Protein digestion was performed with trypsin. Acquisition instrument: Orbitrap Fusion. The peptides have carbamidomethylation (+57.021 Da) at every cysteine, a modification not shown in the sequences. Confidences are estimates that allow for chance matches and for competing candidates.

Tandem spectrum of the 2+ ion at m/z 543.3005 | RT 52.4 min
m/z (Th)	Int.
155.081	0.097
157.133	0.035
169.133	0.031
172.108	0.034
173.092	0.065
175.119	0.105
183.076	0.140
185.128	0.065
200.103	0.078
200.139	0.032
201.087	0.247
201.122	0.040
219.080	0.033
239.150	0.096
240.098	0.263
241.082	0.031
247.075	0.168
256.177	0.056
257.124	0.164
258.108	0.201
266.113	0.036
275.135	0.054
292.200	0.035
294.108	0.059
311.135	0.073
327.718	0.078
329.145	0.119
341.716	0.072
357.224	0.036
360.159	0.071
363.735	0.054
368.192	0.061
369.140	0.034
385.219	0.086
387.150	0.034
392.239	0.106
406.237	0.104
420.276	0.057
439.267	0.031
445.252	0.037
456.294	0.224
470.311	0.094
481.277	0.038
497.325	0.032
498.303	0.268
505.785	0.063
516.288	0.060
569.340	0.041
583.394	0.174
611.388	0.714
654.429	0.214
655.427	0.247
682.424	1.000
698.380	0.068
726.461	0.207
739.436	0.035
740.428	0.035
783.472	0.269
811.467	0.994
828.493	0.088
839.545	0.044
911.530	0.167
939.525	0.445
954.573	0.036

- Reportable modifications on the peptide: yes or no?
  No, none to report.

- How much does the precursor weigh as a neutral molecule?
  The expression (m/z − 1.00728) × 2 evaluates to 1084.586 Da.

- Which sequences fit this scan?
  - VREILAEQAG [99%]

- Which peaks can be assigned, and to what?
  682.424 -> b6, 811.467 -> b7, 611.388 -> b5, 939.525 -> b8, 783.472 -> a7, 498.303 -> b4, 201.087 -> int. AE, 654.429 -> a6, 258.108 -> y3-NH3, 583.394 -> a5, 911.530 -> a8, 257.124 -> y3-H2O, 183.076 -> int. AE-H2O, 329.145 -> int. AEQ, 406.237 -> b7(2+), 239.150 -> b2-NH3, 470.311 -> a4, 385.219 -> b3, 200.103 -> int. QA, 311.135 -> int. AEQ-H2O, 341.716 -> b6(2+), 173.092 -> int. AE-CO, 185.128 -> int. LA, 505.785 -> b9(2+), 368.192 -> b3-NH3, 256.177 -> b2, 275.135 -> y3, 481.277 -> b4-NH3, 357.224 -> a3, 157.133 -> int. LA-CO, 172.108 -> int. QA-CO, 387.150 -> y4-NH3

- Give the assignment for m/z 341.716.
  Peak at m/z 341.716, assigned b6(2+): the first 6 residues (VREILA), charge 2+.